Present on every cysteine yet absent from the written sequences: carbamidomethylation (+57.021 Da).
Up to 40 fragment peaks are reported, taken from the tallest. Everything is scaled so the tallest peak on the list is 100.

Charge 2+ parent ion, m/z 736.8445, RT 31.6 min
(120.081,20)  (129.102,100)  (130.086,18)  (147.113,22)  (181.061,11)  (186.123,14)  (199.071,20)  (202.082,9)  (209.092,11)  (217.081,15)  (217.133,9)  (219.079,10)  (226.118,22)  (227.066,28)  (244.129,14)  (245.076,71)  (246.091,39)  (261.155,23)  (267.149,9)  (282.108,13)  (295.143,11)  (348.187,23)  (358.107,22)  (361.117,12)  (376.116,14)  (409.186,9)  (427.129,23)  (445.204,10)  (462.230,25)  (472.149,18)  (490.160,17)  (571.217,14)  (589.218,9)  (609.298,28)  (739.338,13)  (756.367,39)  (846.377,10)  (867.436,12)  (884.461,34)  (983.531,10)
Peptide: EDMNVKFFNSNK (prob. 99%)
PTMs: none
Theoretical neutral mass: 1471.6766 Da
Error: -1.4 ppm
Matched intensity: 83%
Observed mass: 1471.674 Da
Assigned peaks:
120.081: Imm-F
129.102: y1-H2O
130.086: y1-NH3
147.113: y1
202.082: internal NS
217.081: a2
227.066: b2-H2O
244.129: y2-NH3
245.076: b2
246.091: internal MN
261.155: y2
267.149: internal FF-CO
295.143: internal FF
348.187: y3
358.107: b3-H2O
361.117: internal DMN
376.116: b3
409.186: internal FFN
445.204: y4-NH3
462.230: y4
472.149: b4-H2O
490.160: b4
571.217: b5-H2O
609.298: y5
739.338: y6-NH3
756.367: y6
846.377: b7-H2O
867.436: y7-NH3
884.461: y7
983.531: y8

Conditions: Experimental condition: run type: standard. Tandem mass spectra were obtained by HCD. Material: synthetic peptides.